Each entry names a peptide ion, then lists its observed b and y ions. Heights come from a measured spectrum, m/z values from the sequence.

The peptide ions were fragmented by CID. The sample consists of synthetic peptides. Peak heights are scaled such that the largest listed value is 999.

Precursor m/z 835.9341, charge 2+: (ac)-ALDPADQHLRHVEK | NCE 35
- (512.283,30) [y4]
- (523.796,90) [y8 2+]
- (581.310,10) [y9 2+]
- (648.826,80) [b11 2+]
- (665.355,999) [y11 2+]
- (668.384,50) [y5]
- (698.360,70) [b12 2+]
- (722.868,20) [y12 2+]
- (762.881,160) [b13 2+]
- (779.410,20) [y13 2+]
- (781.468,30) [y6]
- (890.400,20) [b8]
- (918.527,40) [y7]
- (1003.484,20) [b9]
- (1046.585,50) [y8]
- (1159.585,40) [b10]
- (1296.644,10) [b11]
- (1329.702,10) [y11]
- (1395.713,20) [b12]

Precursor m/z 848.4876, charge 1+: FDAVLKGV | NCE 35
- (263.103,130) [b2]
- (303.203,300) [y3]
- (334.140,280) [b3]
- (416.287,280) [y4]
- (433.208,430) [b4]
- (515.355,40) [y5]
- (546.292,999) [b5]
- (586.392,509) [y6]
- (674.387,310) [b6]
- (731.409,749) [b7]

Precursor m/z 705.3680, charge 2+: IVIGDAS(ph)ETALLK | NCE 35
- (213.160,80) [b2]
- (260.197,80) [y2]
- (326.244,80) [b3]
- (337.708,40) [y6 2+]
- (373.281,110) [y3]
- (383.265,30) [b4]
- (421.207,20) [y7 2+]
- (444.318,40) [y4]
- (456.726,30) [y8 2+]
- (498.292,70) [b5]
- (514.239,50) [y9 2+]
- (545.366,110) [y5]
- (569.329,450) [b6]
- (599.292,999) [y11 2+]
- (648.826,539) [y12 2+]
- (674.408,529) [y6]
- (736.328,60) [b7]
- (841.407,120) [y7]
- (865.370,40) [b8]
- (912.444,100) [y8]
- (966.418,30) [b9]
- (1027.471,80) [y9]
- (1037.455,40) [b10]
- (1084.492,340) [y10]
- (1150.539,70) [b11]
- (1197.576,220) [y11]
- (1263.623,100) [b12]

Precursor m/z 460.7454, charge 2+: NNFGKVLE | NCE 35
- (148.060,323) [y1]
- (229.093,494) [b2]
- (261.145,252) [y2]
- (330.677,30) [b6 2+]
- (346.703,30) [y6 2+]
- (360.213,81) [y3]
- (376.162,565) [b3]
- (387.219,111) [b7 2+]
- (403.724,131) [y7 2+]
- (433.183,61) [b4]
- (488.308,40) [y4]
- (545.329,999) [y5]
- (561.278,61) [b5]
- (660.346,242) [b6]
- (692.398,989) [y6]
- (773.430,535) [b7]
- (806.441,10) [y7]

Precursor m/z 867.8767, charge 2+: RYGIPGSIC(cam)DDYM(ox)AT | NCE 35
- (320.172,30) [b2]
- (338.138,10) [y3]
- (377.193,50) [b3]
- (490.277,759) [b4]
- (501.201,20) [y4]
- (502.753,50) [b9 2+]
- (560.266,30) [b10 2+]
- (587.330,40) [b5]
- (616.228,90) [y5]
- (617.780,30) [b11 2+]
- (644.352,100) [b6]
- (699.311,90) [b12 2+]
- (731.255,150) [y6]
- (772.829,330) [b13 2+]
- (808.348,949) [b14 2+]
- (844.468,390) [b8]
- (891.286,80) [y7]
- (1004.370,80) [y8]
- (1091.402,20) [y9]
- (1119.525,90) [b10]
- (1148.423,50) [y10]
- (1234.552,80) [b11]
- (1245.476,999) [y11]
- (1358.560,10) [y12]
- (1397.615,80) [b12]
- (1415.582,40) [y13]
- (1544.651,20) [b13]

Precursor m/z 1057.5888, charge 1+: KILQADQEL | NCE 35
- (355.270,85) [b3]
- (483.329,102) [b4]
- (504.230,34) [y4]
- (554.366,203) [b5]
- (575.267,51) [y5]
- (669.393,999) [b6]
- (703.326,135) [y6]
- (797.452,305) [b7]
- (816.410,169) [y7]
- (926.494,423) [b8]
- (929.494,102) [y8]

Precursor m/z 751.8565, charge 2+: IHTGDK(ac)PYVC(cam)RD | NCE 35
- (251.150,320) [b2]
- (290.146,80) [y2]
- (352.198,120) [b3]
- (450.177,170) [y3]
- (524.246,250) [b5]
- (549.245,90) [y4]
- (576.261,20) [y9 2+]
- (626.785,60) [y10 2+]
- (685.338,160) [b11 2+]
- (694.352,450) [b6]
- (695.314,599) [y11 2+]
- (712.308,50) [y5]
- (809.361,569) [y6]
- (954.468,60) [b8]
- (979.467,569) [y7]
- (1053.536,150) [b9]
- (1094.494,60) [y8]
- (1151.515,500) [y9]
- (1213.567,10) [b10]
- (1252.563,999) [y10]

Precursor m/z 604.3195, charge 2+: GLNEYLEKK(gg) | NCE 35
- (261.156,10) [y1]
- (285.156,90) [b3]
- (389.251,539) [y2]
- (397.724,20) [y5 2+]
- (414.198,170) [b4]
- (462.245,40) [y6 2+]
- (518.293,649) [y3]
- (519.267,999) [y7 2+]
- (575.809,310) [y8 2+]
- (577.262,210) [b5]
- (631.377,849) [y4]
- (690.346,170) [b6]
- (794.441,979) [y5]
- (819.388,160) [b7]
- (923.483,340) [y6]
- (1037.526,220) [y7]

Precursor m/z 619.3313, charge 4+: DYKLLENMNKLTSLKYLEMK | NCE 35
- (260.644,29) [y4 2+]
- (278.153,243) [y2]
- (279.098,43) [b2]
- (342.175,29) [y5 2+]
- (406.223,43) [y6 2+]
- (407.196,43) [y3]
- (462.765,14) [y7 2+]
- (488.590,43) [b12 3+]
- (489.946,43) [y12 3+]
- (504.247,43) [b8 2+]
- (506.281,43) [y8 2+]
- (517.601,29) [b13 3+]
- (520.280,128) [y4]
- (533.626,29) [y13 3+]
- (555.296,57) [b14 3+]
- (556.805,43) [y9 2+]
- (561.268,57) [b9 2+]
- (571.641,114) [y14 3+]
- (597.994,71) [b15 3+]
- (633.361,57) [b5]
- (652.348,200) [y16 3+]
- (677.394,71) [y11 2+]
- (681.858,57) [b11 2+]
- (683.343,243) [y5]
- (690.043,742) [y17 3+]
- (732.743,999) [y18 3+]
- (734.416,214) [y12 2+]
- (762.403,128) [b6]
- (775.898,57) [b13 2+]
- (776.737,57) [b19 3+]
- (787.097,43) [y19 3+]
- (799.936,57) [y13 2+]
- (811.438,71) [y6]
- (832.440,128) [b14 2+]
- (856.957,57) [y14 2+]
- (876.446,43) [b7]
- (896.487,100) [b15 2+]
- (921.479,86) [y15 2+]
- (924.522,14) [y7]
- (978.021,43) [y16 2+]
- (1007.487,29) [b8]
- (1011.554,14) [y8]
- (1034.563,43) [y17 2+]
- (1099.082,14) [b18 2+]

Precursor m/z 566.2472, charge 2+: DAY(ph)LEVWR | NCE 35
- (175.119,100) [y1]
- (187.071,90) [b2]
- (361.198,879) [y2]
- (430.101,609) [b3]
- (460.267,669) [y3]
- (473.215,50) [y6 2+]
- (508.734,180) [y7 2+]
- (543.185,320) [b4]
- (589.309,589) [y4]
- (672.228,390) [b5]
- (702.393,999) [y5]
- (771.296,410) [b6]
- (945.423,869) [y6]
- (957.375,200) [b7]

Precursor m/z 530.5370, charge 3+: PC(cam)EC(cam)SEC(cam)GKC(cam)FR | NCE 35
- (175.119,50) [y1]
- (241.613,20) [y3 2+]
- (258.091,120) [b2]
- (305.660,30) [y4 2+]
- (322.187,50) [y2]
- (334.171,40) [y5 2+]
- (387.133,100) [b3]
- (414.186,290) [y6 2+]
- (478.707,50) [y7 2+]
- (482.218,240) [y3]
- (522.224,390) [y8 2+]
- (547.164,60) [b4]
- (554.696,20) [b9 2+]
- (602.239,310) [y9 2+]
- (610.313,50) [y4]
- (634.196,80) [b5]
- (666.760,410) [y10 2+]
- (667.334,539) [y5]
- (708.246,40) [b11 2+]
- (746.775,999) [y11 2+]
- (763.239,60) [b6]
- (827.365,90) [y6]
- (956.408,20) [y7]
- (1043.440,20) [y8]

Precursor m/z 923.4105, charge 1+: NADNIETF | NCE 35
- (396.177,20) [y3]
- (415.157,130) [b4]
- (528.241,589) [b5]
- (623.304,200) [y5]
- (657.284,460) [b6]
- (738.330,50) [y6]
- (758.332,999) [b7]
- (809.368,50) [y7]